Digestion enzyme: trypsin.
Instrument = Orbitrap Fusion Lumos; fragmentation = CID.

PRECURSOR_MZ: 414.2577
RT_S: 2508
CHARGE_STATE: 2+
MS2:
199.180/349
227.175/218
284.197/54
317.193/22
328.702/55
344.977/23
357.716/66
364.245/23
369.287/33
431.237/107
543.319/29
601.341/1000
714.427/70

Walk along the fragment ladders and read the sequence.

For precursor m/z 414.2577 and charge 2+: neutral mass 826.501 Da.

y ions read from the C-terminal end; the starting point is water plus a proton (19.018):
y ion 317.193: +298.175 = residues not identified by this step
y ion 431.237: +114.044 = N
y ion 601.341: +170.104 = a gap that may be A + V, or G + L/I (this step gives no order)
y ion 714.427: +113.086 = L/I
From: last y ion; to: whole peptide (MH+); difference: 113.08 = L/I

For the b series, read from the N-terminus and start from a proton (1.007):
b2 227.175: +226.168 = possibly L/I + L/I
b3 284.197: +57.022 = G

From b 284.197, y 431.237 and the neutral mass: 113.08 = L/I

These steps get as far as LLGLN[298.175], leaving the gaps open. Leu and Ile weigh the same, so both are written L.

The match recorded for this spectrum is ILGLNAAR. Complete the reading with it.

AAR accounts for the 298.175 gap (calc. 298.175).
Calculated mass 826.502 Da; observed 826.501 Da.

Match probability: 98%
Fragment assignments: 199.180 -> a2, 227.175 -> b2, 284.197 -> b3, 317.193 -> y3, 357.716 -> y7++, 431.237 -> y4, 601.341 -> y6, 714.427 -> y7